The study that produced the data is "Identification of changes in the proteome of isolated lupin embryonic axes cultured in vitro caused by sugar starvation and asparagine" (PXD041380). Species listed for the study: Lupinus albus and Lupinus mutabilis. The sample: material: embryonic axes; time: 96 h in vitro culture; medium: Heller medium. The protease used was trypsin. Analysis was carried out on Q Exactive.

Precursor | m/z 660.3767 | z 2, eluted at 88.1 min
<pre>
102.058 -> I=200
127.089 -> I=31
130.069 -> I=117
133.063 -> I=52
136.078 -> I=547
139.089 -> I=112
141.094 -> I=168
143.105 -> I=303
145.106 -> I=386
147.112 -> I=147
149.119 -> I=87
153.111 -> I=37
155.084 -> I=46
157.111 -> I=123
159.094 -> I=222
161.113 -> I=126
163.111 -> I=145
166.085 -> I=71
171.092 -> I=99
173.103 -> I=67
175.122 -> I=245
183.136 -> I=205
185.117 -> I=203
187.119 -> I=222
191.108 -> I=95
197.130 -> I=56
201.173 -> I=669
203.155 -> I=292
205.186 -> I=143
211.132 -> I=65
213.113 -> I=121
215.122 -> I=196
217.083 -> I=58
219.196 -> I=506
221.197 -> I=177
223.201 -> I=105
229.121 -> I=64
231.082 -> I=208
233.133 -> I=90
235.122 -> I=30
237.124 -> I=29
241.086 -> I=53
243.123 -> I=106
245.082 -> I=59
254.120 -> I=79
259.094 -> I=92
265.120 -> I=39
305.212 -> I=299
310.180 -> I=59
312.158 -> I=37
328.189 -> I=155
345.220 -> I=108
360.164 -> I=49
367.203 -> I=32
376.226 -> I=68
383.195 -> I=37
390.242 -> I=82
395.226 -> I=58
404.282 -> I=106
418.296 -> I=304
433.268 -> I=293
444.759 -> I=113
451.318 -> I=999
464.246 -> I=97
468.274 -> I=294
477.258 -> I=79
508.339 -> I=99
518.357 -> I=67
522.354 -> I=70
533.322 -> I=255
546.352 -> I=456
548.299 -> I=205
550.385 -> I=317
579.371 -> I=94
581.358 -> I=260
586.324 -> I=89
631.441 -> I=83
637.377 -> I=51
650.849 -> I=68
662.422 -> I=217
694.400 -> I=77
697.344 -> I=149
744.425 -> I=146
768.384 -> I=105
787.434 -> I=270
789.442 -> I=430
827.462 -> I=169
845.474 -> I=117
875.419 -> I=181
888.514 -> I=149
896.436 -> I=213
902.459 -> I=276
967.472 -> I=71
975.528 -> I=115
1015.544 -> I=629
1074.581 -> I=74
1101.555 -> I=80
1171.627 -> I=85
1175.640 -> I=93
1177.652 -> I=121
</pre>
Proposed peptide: (itraq8)-LDEALEVAR - fairly confident
Mods: an iTRAQ 8-plex tag on the N-terminus
Monoisotopic mass: 1318.7399 Da
Error: -0.8 ppm
Intensity explained: 12%
Backbone bonds with an ion: 5 of 8
Observed mass: 1318.739 Da
Order taken from the database: E3-E6
Ions assigned: b1 418.296, whole tag 305.212, y8 902.459, y7 787.434, b2 533.322, y1 175.122, b6 975.528, y3 345.220, b7 1074.581, y4-NH3++ 229.121